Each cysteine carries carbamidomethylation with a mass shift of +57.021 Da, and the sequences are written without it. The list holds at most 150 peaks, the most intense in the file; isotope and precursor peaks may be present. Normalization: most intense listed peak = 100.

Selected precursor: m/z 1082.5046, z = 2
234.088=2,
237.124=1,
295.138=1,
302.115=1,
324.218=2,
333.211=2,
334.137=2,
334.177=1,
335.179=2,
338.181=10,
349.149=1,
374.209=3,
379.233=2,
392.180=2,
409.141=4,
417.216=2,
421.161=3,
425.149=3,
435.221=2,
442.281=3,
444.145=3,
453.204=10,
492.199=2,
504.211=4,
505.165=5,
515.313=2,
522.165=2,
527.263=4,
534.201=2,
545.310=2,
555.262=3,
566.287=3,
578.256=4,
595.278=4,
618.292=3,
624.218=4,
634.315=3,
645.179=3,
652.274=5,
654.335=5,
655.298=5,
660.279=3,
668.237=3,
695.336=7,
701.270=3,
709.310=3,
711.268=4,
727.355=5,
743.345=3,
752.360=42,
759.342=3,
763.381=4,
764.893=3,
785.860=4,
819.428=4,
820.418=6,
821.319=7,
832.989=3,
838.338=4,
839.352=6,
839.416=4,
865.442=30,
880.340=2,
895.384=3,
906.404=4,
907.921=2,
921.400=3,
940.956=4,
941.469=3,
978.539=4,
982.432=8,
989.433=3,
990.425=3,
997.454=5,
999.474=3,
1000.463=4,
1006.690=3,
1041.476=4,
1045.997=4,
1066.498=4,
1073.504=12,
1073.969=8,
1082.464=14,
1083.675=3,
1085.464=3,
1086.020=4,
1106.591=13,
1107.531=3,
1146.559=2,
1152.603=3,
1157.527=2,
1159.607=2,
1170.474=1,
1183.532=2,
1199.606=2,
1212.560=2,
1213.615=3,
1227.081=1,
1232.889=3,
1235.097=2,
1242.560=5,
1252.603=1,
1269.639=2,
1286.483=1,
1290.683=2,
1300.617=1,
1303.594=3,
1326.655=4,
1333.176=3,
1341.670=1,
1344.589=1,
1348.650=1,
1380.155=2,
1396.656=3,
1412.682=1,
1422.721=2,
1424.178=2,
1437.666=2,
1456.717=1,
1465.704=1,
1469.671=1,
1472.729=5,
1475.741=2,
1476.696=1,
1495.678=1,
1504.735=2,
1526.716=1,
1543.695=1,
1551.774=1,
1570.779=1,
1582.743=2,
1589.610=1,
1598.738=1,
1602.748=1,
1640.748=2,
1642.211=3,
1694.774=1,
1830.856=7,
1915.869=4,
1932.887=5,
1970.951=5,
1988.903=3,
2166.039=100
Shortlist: {"AVYTCNEGYQLLGEIN[+0.9840]YR": "very high"}
Modified residues: deamidation on N16 | Precursor mass error: +0.2 ppm | Backbone bonds with an ion: 14 of 17 | Protein match: Complement factor H (CFH, P08603) | Protein's organism: Homo sapiens | Stretches of unproven order: A1-V2, C5-N6, Y17-R18
Fragment assignments: 334.177 is b3+; 338.181 is y2+; 349.149 is int GYQ; 392.180 is int IN[+0.9840]Y; 417.216 is b4-H2O+; 425.149 is int YTC; 435.221 is b4+; 453.204 is y3+; 566.287 is y4+; 695.336 is y5+; 709.310 is b6+; 752.360 is y6+; 821.319 is b7-NH3+; 838.338 is b7+; 865.442 is y7+; 978.539 is y8+; 997.454 is y16++; 1073.504 is p-H2O++; 1073.969 is p-NH3++; 1106.591 is y9+; 1252.603 is y10-NH3+; 1269.639 is y10+; 1326.655 is y11+; 1469.671 is b13+; 1551.774 is y13-H2O+; 1598.738 is b14+; 1694.774 is b15-NH3+; 1830.856 is y15+

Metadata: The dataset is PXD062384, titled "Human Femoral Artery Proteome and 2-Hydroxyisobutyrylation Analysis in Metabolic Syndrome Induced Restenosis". The sample comes from Homo sapiens. Protein cleavage by trypsin. Recorded on timsTOF Pro. The peak lists were processed by MaxQuant, which moves fragments of known charge to their 1+ m/z.